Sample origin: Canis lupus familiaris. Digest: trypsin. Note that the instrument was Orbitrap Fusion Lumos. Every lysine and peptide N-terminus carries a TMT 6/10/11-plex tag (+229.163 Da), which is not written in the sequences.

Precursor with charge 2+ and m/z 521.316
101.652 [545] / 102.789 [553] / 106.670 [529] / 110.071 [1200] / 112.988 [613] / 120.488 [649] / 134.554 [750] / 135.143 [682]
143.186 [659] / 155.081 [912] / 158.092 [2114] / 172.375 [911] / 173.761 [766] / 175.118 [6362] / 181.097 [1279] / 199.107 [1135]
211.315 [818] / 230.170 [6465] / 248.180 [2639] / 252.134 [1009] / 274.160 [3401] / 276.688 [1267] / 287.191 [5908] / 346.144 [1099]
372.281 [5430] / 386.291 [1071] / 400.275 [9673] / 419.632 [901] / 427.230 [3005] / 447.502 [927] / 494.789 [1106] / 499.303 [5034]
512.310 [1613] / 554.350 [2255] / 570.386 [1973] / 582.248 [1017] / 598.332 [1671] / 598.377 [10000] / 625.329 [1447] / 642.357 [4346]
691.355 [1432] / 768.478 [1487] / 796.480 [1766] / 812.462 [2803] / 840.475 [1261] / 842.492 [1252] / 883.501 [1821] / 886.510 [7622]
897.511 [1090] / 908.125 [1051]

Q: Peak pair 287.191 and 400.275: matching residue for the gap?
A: gap=113.084; residue=leucine or isoleucine (L/I); residue mass=113.084

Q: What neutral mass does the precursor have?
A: The value is 1040.617 Da, the product of (m/z − 1.00728) and 2.

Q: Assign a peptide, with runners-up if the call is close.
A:
* GLPTPTAR	0.90

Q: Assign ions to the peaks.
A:
y_1-NH3: 158.092
y_1: 175.118
int PT-H2O: 181.097
int PT: 199.107
intact tag: 230.170
b_1: 287.191
a_2: 372.281
b_2: 400.275
y_4-NH3: 427.230
precursor-H2O 2+: 512.310
b_4: 598.377
y_6-NH3: 625.329
y_6: 642.357
a_6: 768.478
b_6: 796.480

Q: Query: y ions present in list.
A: y1 and y6.